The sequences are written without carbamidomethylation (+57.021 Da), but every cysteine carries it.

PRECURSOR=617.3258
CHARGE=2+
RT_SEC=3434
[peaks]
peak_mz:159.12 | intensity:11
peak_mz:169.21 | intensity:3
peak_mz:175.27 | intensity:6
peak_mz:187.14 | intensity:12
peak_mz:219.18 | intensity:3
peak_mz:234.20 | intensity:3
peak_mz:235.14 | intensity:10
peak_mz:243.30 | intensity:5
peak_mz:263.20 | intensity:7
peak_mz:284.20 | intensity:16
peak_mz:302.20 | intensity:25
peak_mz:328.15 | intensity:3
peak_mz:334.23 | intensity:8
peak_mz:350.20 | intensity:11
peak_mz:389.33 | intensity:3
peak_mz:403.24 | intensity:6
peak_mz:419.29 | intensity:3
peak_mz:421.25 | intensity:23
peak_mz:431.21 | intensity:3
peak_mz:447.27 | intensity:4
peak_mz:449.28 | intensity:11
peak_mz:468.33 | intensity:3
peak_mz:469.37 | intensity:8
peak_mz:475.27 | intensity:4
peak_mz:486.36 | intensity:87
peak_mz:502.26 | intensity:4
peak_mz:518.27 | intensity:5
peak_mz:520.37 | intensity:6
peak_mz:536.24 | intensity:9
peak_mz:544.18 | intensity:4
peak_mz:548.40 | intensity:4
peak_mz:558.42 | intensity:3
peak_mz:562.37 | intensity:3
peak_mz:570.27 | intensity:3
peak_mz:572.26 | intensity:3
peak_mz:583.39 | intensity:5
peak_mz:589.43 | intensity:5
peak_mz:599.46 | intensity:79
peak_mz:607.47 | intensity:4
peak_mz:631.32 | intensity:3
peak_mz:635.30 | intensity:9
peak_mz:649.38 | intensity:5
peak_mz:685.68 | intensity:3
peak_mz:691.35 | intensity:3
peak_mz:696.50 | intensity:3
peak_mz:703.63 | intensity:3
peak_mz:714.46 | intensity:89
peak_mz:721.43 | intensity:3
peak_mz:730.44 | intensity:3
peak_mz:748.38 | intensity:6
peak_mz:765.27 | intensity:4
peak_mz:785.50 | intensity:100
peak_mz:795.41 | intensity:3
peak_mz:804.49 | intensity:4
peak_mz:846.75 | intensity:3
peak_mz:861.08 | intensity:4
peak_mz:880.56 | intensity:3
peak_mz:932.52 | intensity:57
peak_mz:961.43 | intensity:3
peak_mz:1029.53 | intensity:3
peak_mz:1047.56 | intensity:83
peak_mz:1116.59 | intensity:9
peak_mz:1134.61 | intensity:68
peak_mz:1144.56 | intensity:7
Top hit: VSDFADIPTLR (0.99)
Chemical formula: C55H88N14O18; Monoisotopic mass: 1232.6401 Da; Explained intensity: 81%; Bonds covered: 9 of 10; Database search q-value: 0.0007; Protein: Mimecan (OGN, A0A6J0UNM0); Protein positions: 144-154; Taxon: Pogona vitticeps; Order not fixed by the main ion series: T9-L10
Assignments: y1 +R 175.27, y3 +TL 389.33, y4 +P 486.36, y5 +I 599.46, y6 +D 714.46, y7 +A 785.50, y8 +F 932.52, y9 +D 1047.56, y10 +S 1134.61, b2 +VS 187.14, b3 +D 302.20, b4 +F 449.28, b5 +A 520.37, b6 +D 635.30, b7 +I 748.38, y4-H2O 468.33, y4-NH3 469.37, y6-H2O 696.50, y9-H2O 1029.53, y10-H2O 1116.59, b2-H2O 169.21, b3-H2O 284.20, b4-H2O 431.21, b5-H2O 502.26, b7-H2O 730.44, a2 159.12, a4 421.25

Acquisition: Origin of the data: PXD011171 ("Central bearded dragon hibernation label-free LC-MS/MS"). The sample derives from Pogona vitticeps. The sample was digested using trypsin. Mass spectrometer used: Orbitrap Fusion Lumos. The fragment scans are low resolution (about ±0.5 m/z).